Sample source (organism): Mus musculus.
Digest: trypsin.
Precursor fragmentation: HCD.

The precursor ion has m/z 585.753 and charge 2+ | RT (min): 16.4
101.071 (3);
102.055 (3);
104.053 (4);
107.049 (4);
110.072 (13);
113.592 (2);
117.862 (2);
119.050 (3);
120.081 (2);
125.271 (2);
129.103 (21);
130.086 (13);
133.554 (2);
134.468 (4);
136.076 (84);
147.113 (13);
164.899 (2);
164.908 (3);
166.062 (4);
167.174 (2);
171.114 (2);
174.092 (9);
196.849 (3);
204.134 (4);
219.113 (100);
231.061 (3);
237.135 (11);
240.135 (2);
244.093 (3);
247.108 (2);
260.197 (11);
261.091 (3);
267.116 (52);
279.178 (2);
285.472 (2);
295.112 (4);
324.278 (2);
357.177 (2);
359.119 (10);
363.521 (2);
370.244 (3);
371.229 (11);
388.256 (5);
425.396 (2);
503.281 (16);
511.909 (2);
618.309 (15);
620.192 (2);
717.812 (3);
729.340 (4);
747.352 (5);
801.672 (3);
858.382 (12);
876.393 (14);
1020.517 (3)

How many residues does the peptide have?
Its length is 9 residues.

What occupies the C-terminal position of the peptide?
Lysine, K.

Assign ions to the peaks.
147.113: y1
260.197: y2
388.256: y3
503.281: y4
618.309: y5
747.352: y6
876.393: y7
295.112: b2
129.103: y1-H2O
130.086: y1-NH3
370.244: y3-H2O
371.229: y3-NH3
729.340: y6-H2O
858.382: y7-H2O
267.116: a2
231.061: int N[Deamidated]D
244.093: int DQ
261.091: int ME
357.177: int DQL
359.119: int N[Deamidated]DQ
101.071: immonium Q
102.055: immonium E
104.053: immonium M
136.076: immonium Y

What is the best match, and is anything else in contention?
YMEEN[Deamidated]DQLK - near certain

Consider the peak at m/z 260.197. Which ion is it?
m/z 260.197, ion y2, the last 2 residues (LK), charge 1+.

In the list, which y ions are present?
y1, y2, y3, y4, y5, y6 and y7.

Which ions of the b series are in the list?
b2.

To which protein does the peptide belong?
B-cell receptor-associated protein 31 (Bcap31, Q61335), residues 150 to 158.